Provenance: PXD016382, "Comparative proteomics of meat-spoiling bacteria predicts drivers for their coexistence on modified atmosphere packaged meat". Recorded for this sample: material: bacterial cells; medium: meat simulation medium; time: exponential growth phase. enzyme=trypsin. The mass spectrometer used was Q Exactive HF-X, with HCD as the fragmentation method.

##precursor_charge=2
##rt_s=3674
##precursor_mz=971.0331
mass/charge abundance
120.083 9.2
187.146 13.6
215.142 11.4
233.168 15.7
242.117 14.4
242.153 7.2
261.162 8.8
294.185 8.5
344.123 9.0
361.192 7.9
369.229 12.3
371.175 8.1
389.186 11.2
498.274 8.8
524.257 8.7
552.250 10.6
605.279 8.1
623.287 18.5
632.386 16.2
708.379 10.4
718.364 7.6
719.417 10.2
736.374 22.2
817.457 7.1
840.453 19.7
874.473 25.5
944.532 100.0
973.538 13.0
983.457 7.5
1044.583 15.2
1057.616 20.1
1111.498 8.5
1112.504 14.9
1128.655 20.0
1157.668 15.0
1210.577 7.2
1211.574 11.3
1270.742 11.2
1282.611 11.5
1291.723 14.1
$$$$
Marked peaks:
mz,ion
344.123,b3
817.457,y9
874.473,y10
973.538,y11
1044.583,y12
1157.668,y13
1270.742,y14
Likeliest peptide: NNDIDVILAVGGGSVIDAAK
Assignment confidence: strong, 90%
Modified residues: none
Molecular formula: C83H141N23O30
Theoretical neutral mass: 1940.0215 Da
Precursor mass error: +15.5 ppm
Share of listed intensity explained: 17%
Backbone bonds with an ion: 7 of 19
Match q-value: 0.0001
Neutral mass: 1940.052 Da
Order not fixed by the main ion series: N1-D3, I4-V6, G12-K20
Likely interfering peptide: IFPGSFYALPQSPQLFK (2+), giving b2 261.162, y2 294.185, y5 632.386, y6 719.417, y8 944.532, y9 1057.616, y10 1128.655, y11 1291.723